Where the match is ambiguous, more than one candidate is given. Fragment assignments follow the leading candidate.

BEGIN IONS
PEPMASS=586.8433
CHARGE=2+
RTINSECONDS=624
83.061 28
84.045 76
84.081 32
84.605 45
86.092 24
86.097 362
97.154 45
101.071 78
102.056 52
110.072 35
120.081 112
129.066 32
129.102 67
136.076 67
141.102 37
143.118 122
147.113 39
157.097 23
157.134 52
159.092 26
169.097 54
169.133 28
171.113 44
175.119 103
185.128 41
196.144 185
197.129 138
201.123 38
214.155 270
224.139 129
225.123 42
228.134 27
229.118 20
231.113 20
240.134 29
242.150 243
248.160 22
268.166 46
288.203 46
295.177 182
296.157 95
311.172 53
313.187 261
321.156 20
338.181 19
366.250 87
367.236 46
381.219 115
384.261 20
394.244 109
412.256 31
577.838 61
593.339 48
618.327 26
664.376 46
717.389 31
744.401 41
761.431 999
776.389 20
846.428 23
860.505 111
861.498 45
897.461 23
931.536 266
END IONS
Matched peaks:
y1 175.119
y2 338.181
y5 593.339
y6 664.376
y7 761.431
y7++ 381.219
y8 860.505
y9 931.536
b2 242.150
b3 313.187
b4 412.256
y2-NH3 321.156
y7-NH3 744.401
b2-H2O 224.139
b2-NH3 225.123
b3-H2O 295.177
b3-NH3 296.157
b4-H2O 394.244
a1 101.071
a2 214.155
a4 384.261
precursor-H2O++ 577.838
int PA-CO 141.102
int AV-CO 143.118
int LA-CO 157.134
int PA 169.097
int VP-CO 169.133
int AV 171.113
int LA 185.128
int VP 197.129
int PAA 240.134
int AVP 268.166
int PAAA 311.172
immonium Q-NH3 84.045
immonium L/I 86.097
immonium Y 136.076
Top candidate: QLAVPAAALYR (99%)
PTMs: none; Calculated monoisotopic mass: 1171.6713 Da; Matched intensity: 78%; Cleavages seen: 7 of 10; From protein: Greglin (A0A1B1MRN4); Precursor neutral mass: 1171.672 Da

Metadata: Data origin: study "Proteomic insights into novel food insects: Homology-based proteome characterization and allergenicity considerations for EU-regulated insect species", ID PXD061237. Sample details: material: dried whole insect powder. The enzyme used for digestion was trypsin. Instrument of acquisition: Q Exactive HF.